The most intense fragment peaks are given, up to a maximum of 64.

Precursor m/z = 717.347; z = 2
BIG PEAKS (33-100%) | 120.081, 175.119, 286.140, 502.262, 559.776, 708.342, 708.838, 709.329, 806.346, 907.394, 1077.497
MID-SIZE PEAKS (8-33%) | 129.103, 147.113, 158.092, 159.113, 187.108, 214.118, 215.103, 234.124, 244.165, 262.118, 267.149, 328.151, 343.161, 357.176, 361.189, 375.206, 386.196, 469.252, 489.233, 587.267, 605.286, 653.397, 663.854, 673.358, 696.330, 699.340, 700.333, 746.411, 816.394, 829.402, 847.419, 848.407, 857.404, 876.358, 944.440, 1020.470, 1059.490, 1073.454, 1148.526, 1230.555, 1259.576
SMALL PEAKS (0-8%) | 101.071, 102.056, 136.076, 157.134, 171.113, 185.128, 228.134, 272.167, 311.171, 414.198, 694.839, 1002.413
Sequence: SVEDRLETEAER
Conf.: very strong, 99%
Molecular formula: C57H96N18O25
Monoisotopic mass: 1432.6794 Da
Share of listed intensity explained: 36%
Bond coverage: 7 of 11
Order not shown by the fragments: S1-V2, L6-E7, T8-E9, A10-E11
Fragment ions: imm(E) at 102.056, y1-NH3+ at 158.092, a2+ at 159.113, y1+ at 175.119, b2+ at 187.108, y3+ at 375.206, y8++ at 502.262, y9++ at 559.776, y5+ at 605.286, prec-H2O++ at 708.342, prec-NH3++ at 708.838, b7+ at 829.402, y7+ at 847.419, b9+ at 1059.490, y10-NH3+ at 1230.555, b11+ at 1259.576

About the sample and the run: Sample details: organism: Synechococcus; treatment: cyanophage infection. Protease: trypsin. Tandem mass spectra were obtained on Q Exactive by means of HCD fragmentation.